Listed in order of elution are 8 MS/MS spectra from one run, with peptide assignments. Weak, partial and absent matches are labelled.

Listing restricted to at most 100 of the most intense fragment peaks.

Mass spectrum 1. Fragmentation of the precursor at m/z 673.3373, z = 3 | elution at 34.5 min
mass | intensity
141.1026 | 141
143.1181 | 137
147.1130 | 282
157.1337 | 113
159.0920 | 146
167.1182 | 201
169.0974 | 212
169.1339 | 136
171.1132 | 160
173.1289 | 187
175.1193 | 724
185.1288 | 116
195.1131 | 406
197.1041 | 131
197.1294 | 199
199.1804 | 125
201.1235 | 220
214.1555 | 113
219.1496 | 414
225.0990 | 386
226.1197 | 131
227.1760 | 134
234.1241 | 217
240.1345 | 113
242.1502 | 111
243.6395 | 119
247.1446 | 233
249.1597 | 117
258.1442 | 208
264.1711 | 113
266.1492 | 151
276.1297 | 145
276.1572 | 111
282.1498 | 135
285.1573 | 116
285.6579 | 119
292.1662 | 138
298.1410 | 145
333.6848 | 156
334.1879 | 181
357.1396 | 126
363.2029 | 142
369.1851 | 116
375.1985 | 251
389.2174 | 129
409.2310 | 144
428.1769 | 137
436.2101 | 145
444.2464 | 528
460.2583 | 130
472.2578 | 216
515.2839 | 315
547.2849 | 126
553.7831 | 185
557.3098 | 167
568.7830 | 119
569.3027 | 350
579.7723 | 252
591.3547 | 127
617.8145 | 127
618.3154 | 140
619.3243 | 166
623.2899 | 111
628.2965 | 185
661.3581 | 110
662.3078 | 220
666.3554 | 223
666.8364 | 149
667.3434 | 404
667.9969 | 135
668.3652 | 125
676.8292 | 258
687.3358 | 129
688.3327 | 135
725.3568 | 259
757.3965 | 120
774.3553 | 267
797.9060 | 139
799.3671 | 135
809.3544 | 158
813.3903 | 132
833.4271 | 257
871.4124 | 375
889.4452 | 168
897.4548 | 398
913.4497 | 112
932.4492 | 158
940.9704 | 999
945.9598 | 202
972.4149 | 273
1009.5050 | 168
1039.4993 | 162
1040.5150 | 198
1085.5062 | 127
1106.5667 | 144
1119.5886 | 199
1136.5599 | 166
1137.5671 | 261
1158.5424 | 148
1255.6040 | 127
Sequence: unknown

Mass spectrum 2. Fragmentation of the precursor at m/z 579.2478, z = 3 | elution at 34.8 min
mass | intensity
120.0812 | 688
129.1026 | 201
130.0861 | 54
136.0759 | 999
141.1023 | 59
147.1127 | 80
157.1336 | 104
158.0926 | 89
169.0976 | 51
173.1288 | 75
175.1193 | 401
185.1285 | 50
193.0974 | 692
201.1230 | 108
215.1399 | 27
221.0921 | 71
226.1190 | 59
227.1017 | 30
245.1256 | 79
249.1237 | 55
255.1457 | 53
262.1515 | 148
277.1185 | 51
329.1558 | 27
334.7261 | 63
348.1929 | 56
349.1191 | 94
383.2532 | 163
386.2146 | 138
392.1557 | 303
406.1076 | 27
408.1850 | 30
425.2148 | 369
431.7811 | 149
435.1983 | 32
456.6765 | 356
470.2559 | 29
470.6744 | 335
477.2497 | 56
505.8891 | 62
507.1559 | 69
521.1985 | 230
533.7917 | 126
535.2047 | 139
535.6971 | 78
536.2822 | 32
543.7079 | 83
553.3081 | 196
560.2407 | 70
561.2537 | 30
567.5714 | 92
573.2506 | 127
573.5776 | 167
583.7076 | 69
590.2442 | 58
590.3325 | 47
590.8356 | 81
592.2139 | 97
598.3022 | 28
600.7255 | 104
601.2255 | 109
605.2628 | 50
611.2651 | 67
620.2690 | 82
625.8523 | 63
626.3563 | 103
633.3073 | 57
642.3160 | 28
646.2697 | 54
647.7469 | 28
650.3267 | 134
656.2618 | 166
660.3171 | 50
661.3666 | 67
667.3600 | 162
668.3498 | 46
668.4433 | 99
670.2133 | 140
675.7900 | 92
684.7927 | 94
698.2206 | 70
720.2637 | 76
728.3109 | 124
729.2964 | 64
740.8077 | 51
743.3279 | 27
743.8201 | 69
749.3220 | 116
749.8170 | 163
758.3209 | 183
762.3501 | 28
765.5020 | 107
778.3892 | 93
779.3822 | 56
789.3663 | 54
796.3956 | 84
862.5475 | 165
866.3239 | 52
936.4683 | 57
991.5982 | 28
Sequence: GYFEYIEENKYSR and a calcium ion in place of two protons (+37.947 Da), position not fixed by the fragments (confidence 90%)
Identified fragments: F immonium = 120.0812, Y immonium = 136.0759, y1-NH3 = 158.0926, y1 = 175.1193, a2 = 193.0974, b2 = 221.0921, y2-NH3 = 245.1256, internal FE-CO = 249.1237, y2 = 262.1515, internal FE = 277.1185, y3-NH3 = 408.1850, y3 = 425.2148, y11+++ = 505.8891, y4-NH3 = 536.2822, y4 = 553.3081, y12+++ = 560.2407, p-H2O+++ = 573.2506, p-NH3+++ = 573.5776, y9-H2O++ = 611.2651, y9++ = 620.2690, b10-NH3++ = 647.7469, y5-NH3 = 650.3267, b10++ = 656.2618, y5 = 667.3600, y10-H2O++ = 675.7900, y10++ = 684.7927, y11-H2O++ = 749.3220, y11-NH3++ = 749.8170, y11++ = 758.3209, y6-H2O = 778.3892, y6 = 796.3956

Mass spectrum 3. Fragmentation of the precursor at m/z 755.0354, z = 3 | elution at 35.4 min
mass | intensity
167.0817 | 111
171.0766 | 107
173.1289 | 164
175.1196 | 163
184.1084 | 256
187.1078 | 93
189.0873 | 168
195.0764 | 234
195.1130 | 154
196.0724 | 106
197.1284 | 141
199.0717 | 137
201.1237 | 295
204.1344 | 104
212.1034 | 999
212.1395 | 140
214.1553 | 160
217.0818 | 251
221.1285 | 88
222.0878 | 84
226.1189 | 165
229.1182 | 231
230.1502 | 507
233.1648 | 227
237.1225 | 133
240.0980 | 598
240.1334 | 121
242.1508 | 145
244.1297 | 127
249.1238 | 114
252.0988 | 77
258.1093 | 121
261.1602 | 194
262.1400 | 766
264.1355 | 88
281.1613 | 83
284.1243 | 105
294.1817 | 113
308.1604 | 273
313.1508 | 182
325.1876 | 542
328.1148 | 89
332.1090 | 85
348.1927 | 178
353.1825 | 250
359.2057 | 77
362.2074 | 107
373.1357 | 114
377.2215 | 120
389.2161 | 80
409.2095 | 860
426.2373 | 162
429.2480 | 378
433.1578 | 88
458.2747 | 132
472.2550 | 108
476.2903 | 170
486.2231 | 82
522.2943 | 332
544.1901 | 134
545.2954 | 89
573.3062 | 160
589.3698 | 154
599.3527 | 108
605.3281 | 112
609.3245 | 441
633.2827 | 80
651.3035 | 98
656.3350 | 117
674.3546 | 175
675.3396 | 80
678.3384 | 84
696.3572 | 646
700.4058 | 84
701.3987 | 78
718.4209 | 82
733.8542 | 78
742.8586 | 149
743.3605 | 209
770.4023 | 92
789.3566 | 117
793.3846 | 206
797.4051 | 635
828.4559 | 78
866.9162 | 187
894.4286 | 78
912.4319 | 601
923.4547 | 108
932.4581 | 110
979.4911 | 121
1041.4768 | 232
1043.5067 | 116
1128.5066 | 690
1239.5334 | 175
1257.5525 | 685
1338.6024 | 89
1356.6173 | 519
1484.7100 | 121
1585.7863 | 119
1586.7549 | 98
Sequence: M[Carbamidomethyl]TQLFTKVESEDTSSLFDK (confidence 35%); alternatively [Carbamidomethyl]-MTQLFTKVESEDTSSLFDK (confidence 20%)
Identified fragments, assuming the first: y2-H2O = 244.1297, y2 = 262.1400, internal SED = 332.1090, internal SLF = 348.1927, internal FTK-H2O = 359.2057, internal LFT = 362.2074, internal FTK = 377.2215, internal QLF = 389.2161, y3 = 409.2095, internal SEDT = 433.1578, internal FTKV = 476.2903, y4 = 522.2943, y5 = 609.3245, b5 = 678.3384, y6 = 696.3572, b12++ = 733.8542, y13++ = 742.8586, y13++ iso1 = 743.3605, y14++ = 793.3846, y7 = 797.4051, y15++ = 866.9162, y8-H2O = 894.4286, y8 = 912.4319, y16++ = 923.4547, y9 = 1041.4768, y10 = 1128.5066, y11-H2O = 1239.5334, y11 = 1257.5525, y12-H2O = 1338.6024, y12 = 1356.6173, y13 = 1484.7100

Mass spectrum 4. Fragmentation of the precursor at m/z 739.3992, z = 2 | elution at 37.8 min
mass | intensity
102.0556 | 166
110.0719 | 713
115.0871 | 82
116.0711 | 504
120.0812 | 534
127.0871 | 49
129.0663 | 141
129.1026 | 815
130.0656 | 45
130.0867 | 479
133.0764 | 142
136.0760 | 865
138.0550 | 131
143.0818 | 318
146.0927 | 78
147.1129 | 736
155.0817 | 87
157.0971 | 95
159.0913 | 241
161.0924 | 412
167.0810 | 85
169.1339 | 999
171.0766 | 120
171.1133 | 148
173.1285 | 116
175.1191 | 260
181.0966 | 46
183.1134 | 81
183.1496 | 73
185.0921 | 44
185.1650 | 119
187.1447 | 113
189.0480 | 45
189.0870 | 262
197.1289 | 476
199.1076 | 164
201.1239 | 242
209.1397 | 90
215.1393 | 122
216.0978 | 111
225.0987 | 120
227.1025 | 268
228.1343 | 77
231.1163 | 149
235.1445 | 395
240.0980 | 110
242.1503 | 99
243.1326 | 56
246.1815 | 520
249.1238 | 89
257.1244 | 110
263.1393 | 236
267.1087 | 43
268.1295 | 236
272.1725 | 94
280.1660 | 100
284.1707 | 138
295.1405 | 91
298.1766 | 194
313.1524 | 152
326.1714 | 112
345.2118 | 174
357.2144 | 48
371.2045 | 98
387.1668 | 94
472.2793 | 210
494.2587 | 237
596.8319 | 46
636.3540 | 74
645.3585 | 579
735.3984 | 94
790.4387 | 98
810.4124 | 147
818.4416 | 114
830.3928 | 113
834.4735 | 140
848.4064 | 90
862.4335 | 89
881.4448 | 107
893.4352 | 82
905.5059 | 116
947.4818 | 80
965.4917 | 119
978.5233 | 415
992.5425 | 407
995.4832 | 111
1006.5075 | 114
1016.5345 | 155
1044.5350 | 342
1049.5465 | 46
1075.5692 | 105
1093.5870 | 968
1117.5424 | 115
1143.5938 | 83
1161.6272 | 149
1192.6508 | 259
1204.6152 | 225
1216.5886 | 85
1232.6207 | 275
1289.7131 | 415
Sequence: unidentified

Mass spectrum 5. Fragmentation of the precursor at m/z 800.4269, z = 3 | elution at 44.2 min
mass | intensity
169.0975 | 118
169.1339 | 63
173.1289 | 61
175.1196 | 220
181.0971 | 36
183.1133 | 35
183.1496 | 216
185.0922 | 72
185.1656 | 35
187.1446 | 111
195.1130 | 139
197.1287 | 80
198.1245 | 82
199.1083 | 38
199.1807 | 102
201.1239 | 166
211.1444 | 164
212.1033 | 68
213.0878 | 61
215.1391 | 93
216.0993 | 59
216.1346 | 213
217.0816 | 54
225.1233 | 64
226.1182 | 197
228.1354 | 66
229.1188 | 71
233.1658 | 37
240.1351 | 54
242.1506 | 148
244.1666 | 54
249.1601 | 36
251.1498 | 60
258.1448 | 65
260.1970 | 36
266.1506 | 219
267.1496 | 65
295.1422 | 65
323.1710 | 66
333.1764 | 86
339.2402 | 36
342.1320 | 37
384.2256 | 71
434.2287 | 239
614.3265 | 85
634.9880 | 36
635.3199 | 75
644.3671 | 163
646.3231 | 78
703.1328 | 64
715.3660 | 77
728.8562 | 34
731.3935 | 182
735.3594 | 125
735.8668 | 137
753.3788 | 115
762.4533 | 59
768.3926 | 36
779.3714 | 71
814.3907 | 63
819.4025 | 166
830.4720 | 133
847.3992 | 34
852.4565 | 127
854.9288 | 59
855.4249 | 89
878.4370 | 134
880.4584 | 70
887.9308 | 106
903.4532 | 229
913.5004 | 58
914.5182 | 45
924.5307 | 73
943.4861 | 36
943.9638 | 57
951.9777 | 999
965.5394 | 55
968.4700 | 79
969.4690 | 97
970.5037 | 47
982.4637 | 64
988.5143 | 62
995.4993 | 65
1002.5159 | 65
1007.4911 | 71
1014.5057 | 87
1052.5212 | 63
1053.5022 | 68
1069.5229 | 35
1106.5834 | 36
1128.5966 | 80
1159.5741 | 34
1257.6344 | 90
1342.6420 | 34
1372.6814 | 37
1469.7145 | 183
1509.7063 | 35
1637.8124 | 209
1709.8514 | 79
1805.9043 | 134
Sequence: ASKPLPPAPAPDEYLVSPITGEK, carrying a sodium ion in place of a proton (+21.982 Da) at an undetermined site (confidence 90%)
Identified fragments: internal APA = 240.1351, b5++ = 249.1601, y2-H2O = 258.1448, internal PPA = 266.1506, y3 = 333.1764, internal KPL = 339.2402, b4 = 384.2256, y4 = 434.2287, y6 = 644.3671, b14++ = 728.8562, y7 = 731.3935, y13++ = 735.3594, y13++ iso1 = 735.8668, b8 = 762.4533, y15++ = 819.4025, y8 = 830.4720, y16++ = 854.9288, y16++ iso1 = 855.4249, b17++ = 878.4370, y17++ = 903.4532, b10-NH3 = 913.5004, y18++ = 951.9777, y11 = 1257.6344, y12 = 1372.6814, y13 = 1469.7145, y15 = 1637.8124, y17 = 1805.9043

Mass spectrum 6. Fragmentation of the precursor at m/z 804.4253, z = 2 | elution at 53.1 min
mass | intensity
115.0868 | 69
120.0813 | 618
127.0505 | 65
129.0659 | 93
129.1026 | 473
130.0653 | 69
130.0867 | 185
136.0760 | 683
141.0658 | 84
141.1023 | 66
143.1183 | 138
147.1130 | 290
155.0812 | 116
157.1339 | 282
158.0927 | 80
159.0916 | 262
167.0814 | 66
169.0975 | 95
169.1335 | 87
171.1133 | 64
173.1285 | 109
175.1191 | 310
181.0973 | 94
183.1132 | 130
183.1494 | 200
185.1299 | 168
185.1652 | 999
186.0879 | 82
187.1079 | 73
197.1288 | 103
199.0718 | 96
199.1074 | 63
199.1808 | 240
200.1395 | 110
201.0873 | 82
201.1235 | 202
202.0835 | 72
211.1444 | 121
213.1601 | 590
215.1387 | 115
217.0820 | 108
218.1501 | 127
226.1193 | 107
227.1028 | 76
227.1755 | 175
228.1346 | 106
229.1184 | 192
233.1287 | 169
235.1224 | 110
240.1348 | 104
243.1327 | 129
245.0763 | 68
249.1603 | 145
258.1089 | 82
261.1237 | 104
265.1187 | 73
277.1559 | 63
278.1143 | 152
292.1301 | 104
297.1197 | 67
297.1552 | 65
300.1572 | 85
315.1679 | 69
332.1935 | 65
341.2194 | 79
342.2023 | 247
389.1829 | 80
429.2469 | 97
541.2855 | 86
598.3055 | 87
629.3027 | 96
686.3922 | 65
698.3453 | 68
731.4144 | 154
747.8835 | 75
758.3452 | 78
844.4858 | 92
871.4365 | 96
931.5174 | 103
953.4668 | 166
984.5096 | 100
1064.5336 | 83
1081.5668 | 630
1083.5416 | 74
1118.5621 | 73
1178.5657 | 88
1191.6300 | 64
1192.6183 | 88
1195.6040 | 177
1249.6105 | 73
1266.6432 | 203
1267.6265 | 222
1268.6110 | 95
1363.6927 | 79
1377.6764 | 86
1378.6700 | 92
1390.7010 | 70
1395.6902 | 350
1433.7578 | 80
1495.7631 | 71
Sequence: IVEANPLLEAFGNAK plus a sodium ion in place of a proton (+21.982 Da), site not determined (confidence 90%)
Identified fragments: F immonium = 120.0813, y1-H2O = 129.1026, y1-NH3 = 130.0867, y1 = 147.1130, a2 = 185.1652, y2-H2O = 200.1395, y2-NH3 = 201.1235, b2 = 213.1601, y2 = 218.1501, internal VEA = 300.1572, y3-NH3 = 315.1679, y3 = 332.1935, b3 = 342.2023, y10++ = 541.2855, y11++ = 598.3055, y13++ = 698.3453, y14++ = 747.8835, y7 = 758.3452, y8 = 871.4365, y9 = 984.5096, y10-NH3 = 1064.5336, y10 = 1081.5668, y11 = 1195.6040, y12-NH3 = 1249.6105, y12 = 1266.6432, y13-H2O = 1377.6764, y13-NH3 = 1378.6700, b13 = 1390.7010, y13 = 1395.6902

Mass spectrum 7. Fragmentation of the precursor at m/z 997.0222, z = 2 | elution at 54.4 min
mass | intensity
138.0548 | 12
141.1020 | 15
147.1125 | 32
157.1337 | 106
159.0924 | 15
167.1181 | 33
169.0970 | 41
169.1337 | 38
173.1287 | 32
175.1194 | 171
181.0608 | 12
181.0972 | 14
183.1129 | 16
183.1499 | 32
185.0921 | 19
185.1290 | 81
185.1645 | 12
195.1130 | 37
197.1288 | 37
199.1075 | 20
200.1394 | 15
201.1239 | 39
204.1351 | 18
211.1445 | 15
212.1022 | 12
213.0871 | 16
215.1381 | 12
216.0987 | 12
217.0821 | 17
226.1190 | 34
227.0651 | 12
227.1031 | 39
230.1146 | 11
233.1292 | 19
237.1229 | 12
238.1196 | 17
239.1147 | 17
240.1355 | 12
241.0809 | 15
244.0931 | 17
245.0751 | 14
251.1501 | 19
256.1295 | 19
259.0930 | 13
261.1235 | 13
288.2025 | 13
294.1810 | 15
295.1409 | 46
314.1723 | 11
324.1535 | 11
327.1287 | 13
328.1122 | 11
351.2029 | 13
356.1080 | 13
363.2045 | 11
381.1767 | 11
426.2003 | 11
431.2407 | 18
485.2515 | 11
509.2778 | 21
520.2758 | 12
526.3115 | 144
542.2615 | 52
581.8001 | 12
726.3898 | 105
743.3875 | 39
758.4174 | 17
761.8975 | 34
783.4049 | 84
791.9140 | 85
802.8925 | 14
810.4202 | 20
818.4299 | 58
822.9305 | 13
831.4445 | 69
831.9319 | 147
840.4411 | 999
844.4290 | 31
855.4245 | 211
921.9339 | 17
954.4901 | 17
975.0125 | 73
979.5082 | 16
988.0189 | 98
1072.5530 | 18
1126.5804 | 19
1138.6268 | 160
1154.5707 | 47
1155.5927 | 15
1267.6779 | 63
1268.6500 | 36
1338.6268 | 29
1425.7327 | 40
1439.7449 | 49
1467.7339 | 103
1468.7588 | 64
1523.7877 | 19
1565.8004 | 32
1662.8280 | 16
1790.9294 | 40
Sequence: AIEPPPLDAVIEAEHTLR, carrying a sodium ion in place of a proton (+21.982 Da) at an undetermined site (confidence 90%)
Identified fragments: a2 = 157.1337, b2-H2O = 167.1181, y1 = 175.1194, internal PL-CO = 183.1499, b2 = 185.1290, internal PP = 195.1130, internal TL-H2O = 197.1288, internal EP-CO = 199.1075, internal PL = 211.1445, internal TL = 215.1381, internal EP = 227.1031, internal HT = 239.1147, y2 = 288.2025, b3 = 314.1723, internal EPP = 324.1535, y4-NH3 = 509.2778, y4 = 526.3115, internal PPPLD[Cation:Na] = 542.2615, y6 = 726.3898, y13++ = 743.3875, y14-NH3++ = 783.4049, y14++ = 791.9140, y15-H2O++ = 831.4445, y15-NH3++ = 831.9319, y15++ = 840.4411, b16-H2O++ = 844.4290, b8 = 855.4245, p-H2O++ = 988.0189, a14 = 1439.7449, b14 = 1467.7339, y13-NH3 = 1468.7588, y14-NH3 = 1565.8004

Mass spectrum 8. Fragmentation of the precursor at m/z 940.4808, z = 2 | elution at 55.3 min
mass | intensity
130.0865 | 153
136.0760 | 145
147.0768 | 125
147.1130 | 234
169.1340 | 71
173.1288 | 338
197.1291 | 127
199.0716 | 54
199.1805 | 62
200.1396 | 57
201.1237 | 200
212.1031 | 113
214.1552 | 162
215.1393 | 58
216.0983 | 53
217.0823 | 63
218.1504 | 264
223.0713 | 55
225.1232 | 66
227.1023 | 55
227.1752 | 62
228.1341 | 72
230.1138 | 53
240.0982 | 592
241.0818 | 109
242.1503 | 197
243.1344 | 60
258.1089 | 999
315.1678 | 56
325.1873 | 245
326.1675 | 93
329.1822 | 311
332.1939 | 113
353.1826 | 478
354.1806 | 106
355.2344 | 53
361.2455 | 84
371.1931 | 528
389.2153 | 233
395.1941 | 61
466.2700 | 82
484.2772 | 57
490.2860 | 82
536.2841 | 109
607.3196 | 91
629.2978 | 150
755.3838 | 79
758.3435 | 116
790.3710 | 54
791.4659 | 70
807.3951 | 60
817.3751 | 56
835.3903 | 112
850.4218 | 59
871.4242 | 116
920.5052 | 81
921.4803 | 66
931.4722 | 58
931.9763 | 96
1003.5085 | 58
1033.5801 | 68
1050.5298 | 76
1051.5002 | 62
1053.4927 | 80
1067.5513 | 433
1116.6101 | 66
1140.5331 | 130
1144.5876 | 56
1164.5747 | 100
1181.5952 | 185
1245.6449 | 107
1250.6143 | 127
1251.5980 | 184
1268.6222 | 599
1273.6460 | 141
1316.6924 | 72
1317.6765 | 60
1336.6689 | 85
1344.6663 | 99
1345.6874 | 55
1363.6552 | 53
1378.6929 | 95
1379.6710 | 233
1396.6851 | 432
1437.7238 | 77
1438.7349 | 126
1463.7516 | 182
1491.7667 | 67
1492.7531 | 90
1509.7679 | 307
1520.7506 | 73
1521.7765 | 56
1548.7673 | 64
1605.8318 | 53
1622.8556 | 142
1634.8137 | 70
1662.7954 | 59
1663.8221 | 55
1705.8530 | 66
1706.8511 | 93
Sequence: EQLLQSNPVLEAFGNAK plus a sodium ion in place of a proton (+21.982 Da), site not determined (confidence 90%)
Identified fragments: y1-NH3 = 130.0865, y1 = 147.1130, internal PV-CO = 169.1340, internal PV = 197.1291, internal LL-CO = 199.1805, y2-H2O = 200.1396, y2-NH3 = 201.1237, internal NP = 212.1031, internal QL-CO = 214.1552, internal QS = 216.0983, y2 = 218.1504, internal E[Cation:Na]A = 223.0713, internal LL = 227.1752, a2 = 230.1138, b2-H2O = 240.0982, b2-NH3 = 241.0818, internal QL = 242.1503, b2 = 258.1089, y3-NH3 = 315.1678, internal LQS = 329.1822, y3 = 332.1939, b3-H2O = 353.1826, internal QLL = 355.2344, b3 = 371.1931, y4 = 389.2153, b4-H2O = 466.2700, b4 = 484.2772, y5 = 536.2841, y6 = 607.3196, y14++ = 755.3838, y7 = 758.3435, y8 = 871.4242, p-H2O++ = 931.4722, p-NH3++ = 931.9763, y10-NH3 = 1050.5298, y10 = 1067.5513, y11-NH3 = 1164.5747, y11 = 1181.5952, a11 = 1245.6449, y12-H2O = 1250.6143, y12-NH3 = 1251.5980, y12 = 1268.6222, b11 = 1273.6460, y13-NH3 = 1379.6710, y13 = 1396.6851, y14-NH3 = 1492.7531, y14 = 1509.7679, b14 = 1548.7673, y15-NH3 = 1605.8318, y15 = 1622.8556

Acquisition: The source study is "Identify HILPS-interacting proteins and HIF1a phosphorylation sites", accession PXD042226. The sample was prepared from Homo sapiens. Experimental condition: material: in vitro kinase reaction (recombinant GST-HIF1a); treatment: kinase: PLK1 T210D (active). Digestion protease: trypsin. Instrument = Q Exactive; fragmentation = HCD.